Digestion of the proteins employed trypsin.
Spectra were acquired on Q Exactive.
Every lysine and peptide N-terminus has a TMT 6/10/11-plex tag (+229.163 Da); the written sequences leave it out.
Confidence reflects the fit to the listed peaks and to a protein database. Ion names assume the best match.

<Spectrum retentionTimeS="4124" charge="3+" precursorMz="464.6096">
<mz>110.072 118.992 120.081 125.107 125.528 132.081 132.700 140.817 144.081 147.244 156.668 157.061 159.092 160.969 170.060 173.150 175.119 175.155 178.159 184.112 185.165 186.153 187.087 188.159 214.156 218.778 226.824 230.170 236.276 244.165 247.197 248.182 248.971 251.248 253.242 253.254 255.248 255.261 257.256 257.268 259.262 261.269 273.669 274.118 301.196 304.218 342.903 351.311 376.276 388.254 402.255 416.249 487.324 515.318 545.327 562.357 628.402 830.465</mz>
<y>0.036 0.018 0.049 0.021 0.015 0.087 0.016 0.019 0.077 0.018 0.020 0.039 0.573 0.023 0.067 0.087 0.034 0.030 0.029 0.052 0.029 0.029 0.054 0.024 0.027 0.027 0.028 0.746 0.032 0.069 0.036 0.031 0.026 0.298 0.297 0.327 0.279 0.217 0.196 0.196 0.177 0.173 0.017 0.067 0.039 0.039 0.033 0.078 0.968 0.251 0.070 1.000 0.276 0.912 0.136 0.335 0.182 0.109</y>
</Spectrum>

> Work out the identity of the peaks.
ion	m/z
y1 +K	376.276
y2 +W	562.357
b1 +W	416.249
b2 +V	515.318
b3 +L	628.402
b5 +SD	830.465
y2-NH3	545.327
a1	388.254
a2	487.324
immonium W	159.092
tag ion	230.170

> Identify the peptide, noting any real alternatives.
WVLSDWK, probability 95%

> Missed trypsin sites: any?
Zero missed sites.

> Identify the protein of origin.
Calreticulin (KIW84_075632, A0A9D4VVH6, Pisum sativum), residues 39 to 45.

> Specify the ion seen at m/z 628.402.
The annotation at m/z 628.402 is b3, which stands for the first 3 residues (WVL), charge 1+.

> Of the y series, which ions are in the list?
y1 and y2.